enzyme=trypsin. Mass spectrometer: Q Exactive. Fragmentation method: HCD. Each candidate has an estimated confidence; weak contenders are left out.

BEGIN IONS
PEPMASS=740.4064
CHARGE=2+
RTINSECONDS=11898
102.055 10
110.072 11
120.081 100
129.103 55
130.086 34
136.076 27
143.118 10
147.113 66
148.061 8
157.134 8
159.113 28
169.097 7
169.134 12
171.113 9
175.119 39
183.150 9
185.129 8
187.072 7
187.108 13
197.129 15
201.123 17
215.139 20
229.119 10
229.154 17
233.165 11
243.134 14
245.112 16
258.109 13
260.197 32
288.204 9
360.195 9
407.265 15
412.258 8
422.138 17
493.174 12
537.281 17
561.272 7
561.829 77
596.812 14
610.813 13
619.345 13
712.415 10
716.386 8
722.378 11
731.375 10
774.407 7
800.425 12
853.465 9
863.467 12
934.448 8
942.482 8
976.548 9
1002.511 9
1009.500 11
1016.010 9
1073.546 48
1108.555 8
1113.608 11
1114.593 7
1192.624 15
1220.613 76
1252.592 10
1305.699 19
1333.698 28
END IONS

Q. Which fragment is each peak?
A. y_1 147.11, y_2 260.20, y_3 407.27, y_7 853.47, y_9^2 561.83, y_10^2 619.35, b_2 243.13, b_8 1002.51, b_9 1073.55, b_9^2 537.28, b_10 1220.61, b_10^2 610.81, b_11 1333.70, y_1-H2O 129.10, y_1-NH3 130.09, a_2 215.14, a_10 1192.62, a_11 1305.70, int(DI-CO) 201.12, int(DI) 229.12, immonium E 102.06, immonium F 120.08

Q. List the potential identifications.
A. LEDIRFPMAFIK
Posterior probability: 0.99
Other candidates: none in contention

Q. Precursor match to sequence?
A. m/z (calc) = 740.4051; error = +1.8 ppm.